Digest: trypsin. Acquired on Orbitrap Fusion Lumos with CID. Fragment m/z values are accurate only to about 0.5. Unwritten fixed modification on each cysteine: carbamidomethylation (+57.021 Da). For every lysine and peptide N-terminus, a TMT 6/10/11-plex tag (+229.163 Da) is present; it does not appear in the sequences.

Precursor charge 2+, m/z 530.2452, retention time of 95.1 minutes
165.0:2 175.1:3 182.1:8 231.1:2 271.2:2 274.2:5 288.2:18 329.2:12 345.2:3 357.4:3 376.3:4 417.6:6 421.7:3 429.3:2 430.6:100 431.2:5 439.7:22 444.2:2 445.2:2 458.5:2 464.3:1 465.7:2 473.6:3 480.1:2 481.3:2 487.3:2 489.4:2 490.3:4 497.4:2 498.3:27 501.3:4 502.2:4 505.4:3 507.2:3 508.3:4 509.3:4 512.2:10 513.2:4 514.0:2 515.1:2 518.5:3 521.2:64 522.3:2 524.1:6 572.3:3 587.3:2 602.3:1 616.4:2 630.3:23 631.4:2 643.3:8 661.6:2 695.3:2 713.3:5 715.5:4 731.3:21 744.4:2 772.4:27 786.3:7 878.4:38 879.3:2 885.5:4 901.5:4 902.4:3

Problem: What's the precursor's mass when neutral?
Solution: Neutral mass: 1058.476 Da; formula: (m/z − 1.00728) × 2.

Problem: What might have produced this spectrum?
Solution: AEAETM(ox)Y 95%

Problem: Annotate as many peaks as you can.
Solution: 182.1 y1; 329.2 y2; 430.6 b2 or y3; 501.3 b3; 521.2 prec-H2O^2+; 630.3 y5 or b4; 713.3 b5-H2O; 731.3 b5; 878.4 b6; 879.3 b6 isotope

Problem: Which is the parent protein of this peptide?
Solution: Keratin, type II cytoskeletal 8 (Krt8, Q10758), residues 276 to 282 (shared; other genes: 2).